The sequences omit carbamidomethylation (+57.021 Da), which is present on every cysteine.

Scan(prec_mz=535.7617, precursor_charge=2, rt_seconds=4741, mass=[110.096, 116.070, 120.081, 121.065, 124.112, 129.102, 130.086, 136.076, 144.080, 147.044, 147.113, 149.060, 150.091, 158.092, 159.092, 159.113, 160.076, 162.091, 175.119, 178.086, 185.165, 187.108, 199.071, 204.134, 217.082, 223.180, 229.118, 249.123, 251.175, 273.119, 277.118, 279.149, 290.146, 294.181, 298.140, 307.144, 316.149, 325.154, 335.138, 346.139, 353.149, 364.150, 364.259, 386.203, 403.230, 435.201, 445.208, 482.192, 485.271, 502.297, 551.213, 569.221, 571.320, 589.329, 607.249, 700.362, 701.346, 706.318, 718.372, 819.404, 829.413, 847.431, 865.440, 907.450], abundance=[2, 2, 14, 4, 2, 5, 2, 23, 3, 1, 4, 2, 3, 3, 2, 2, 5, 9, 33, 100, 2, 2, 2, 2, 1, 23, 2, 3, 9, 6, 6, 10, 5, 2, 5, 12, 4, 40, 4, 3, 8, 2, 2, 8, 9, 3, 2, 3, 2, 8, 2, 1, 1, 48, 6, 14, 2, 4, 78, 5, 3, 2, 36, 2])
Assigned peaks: y1 175.119 | y2 290.146 | y3 403.230 | y4 502.297 | y5 589.329 | y6 718.372 | y7 865.440 | b2 353.149 | b3 482.192 | b4 569.221 | y1-NH3 158.092 | y2-NH3 273.119 | y3-NH3 386.203 | y4-NH3 485.271 | y5-H2O 571.320 | y6-H2O 700.362 | y6-NH3 701.346 | y7-H2O 847.431 | b2-H2O 335.138 | b4-H2O 551.213 | a1 178.086 | a2 325.154 | int(SV-CO) 159.113 | int(SV) 187.108 | int(ES-H2O) 199.071 | int(ES) 217.082 | int(LD) 229.118 | int(FE-CO) 249.123 | int(FE) 277.118 | int(ESV-H2O) 298.140 | int(ESV) 316.149 | int(FES-H2O) 346.139 | int(FES) 364.150 | imm(F) 120.081 | imm(Y) 136.076
Proposed peptides:
- [Acetyl]-YFESVLDR (confidence 0.99)
PTMs: acetylation on the N-terminus
Chemical formula: C49H71N11O16
Theoretical neutral mass: 1069.5080 Da
Error: +0.8 ppm
Cleavages seen: 7 of 7
Protein: Dermatopontin (DPT, Q07507)
Position in protein: 119-126
Order taken from the database: none

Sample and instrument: The biological source of the sample is Homo sapiens. The sample: clinical group: histologically normal; time: adult; material: urinary bladder; extract: SDS-PAGE gel protein fractionation; method: gel fractionation, LTQ Orbitrap Elite; fraction: 21. Protein cleavage by trypsin. The technique used to fragment the peptides was HCD.